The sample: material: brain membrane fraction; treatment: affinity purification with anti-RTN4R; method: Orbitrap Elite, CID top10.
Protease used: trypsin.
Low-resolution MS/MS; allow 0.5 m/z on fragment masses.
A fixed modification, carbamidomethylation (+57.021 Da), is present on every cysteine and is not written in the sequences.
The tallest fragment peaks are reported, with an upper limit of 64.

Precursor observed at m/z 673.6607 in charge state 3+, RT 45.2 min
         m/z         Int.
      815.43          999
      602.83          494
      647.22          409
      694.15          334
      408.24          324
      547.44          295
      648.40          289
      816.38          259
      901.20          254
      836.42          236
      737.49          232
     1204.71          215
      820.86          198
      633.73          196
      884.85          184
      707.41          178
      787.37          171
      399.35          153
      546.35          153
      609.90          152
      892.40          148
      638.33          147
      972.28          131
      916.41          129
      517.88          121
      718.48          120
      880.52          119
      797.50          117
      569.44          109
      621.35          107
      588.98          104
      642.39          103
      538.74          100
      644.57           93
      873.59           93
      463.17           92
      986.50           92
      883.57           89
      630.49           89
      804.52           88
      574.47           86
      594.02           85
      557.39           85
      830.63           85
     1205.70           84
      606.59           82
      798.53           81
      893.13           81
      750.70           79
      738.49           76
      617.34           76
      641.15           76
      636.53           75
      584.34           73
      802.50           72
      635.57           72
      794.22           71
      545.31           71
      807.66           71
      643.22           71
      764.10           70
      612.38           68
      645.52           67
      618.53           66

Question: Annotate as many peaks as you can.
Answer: 546.35 y4, 647.22 y5, 718.48 y6, 815.43 y7, 408.24 y7++, 901.20 y15++, 545.31 b5, 787.37 b7, 916.41 b8, 538.74 b9++, 1204.71 b10, 602.83 b10++, 737.49 b13++, 642.39 b11-H2O++, 816.38 y7 13C, 1205.70 b10 13C

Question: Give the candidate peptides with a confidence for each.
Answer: AFGIRLEECQPATENQR - 0.99